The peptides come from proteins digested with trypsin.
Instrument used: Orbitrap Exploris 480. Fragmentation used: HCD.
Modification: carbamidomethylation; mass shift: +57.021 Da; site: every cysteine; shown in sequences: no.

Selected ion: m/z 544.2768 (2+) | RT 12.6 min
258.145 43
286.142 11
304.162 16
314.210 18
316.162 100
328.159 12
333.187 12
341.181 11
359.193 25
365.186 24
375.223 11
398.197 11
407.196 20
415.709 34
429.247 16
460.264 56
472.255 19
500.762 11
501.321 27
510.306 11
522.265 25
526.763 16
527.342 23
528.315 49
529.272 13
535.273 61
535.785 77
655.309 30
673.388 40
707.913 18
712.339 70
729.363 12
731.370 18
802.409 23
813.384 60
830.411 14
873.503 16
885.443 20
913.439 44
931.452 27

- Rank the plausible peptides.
  SGLTGPDRER (firm)

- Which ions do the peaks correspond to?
  * 712.34 = y6-NH3
* 535.27 = precursor-H2O^2
* 813.38 = y7-NH3
* 460.26 = y3
* 913.44 = b9
* 258.15 = b3
* 415.71 = y7^2
* 655.31 = y5-NH3
* 359.19 = b4
* 365.19 = y6^2
* 407.20 = y7-NH3^2
* 885.44 = a9
* 472.26 = y8^2
* 304.16 = y2
* 830.41 = y7
* 729.36 = y6
* 328.16 = y5-NH3^2
* 500.76 = y9^2
* 341.18 = b4-H2O

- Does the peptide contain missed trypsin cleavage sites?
  Missed sites: 1, after R8.

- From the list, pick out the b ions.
  b3, b4 and b9.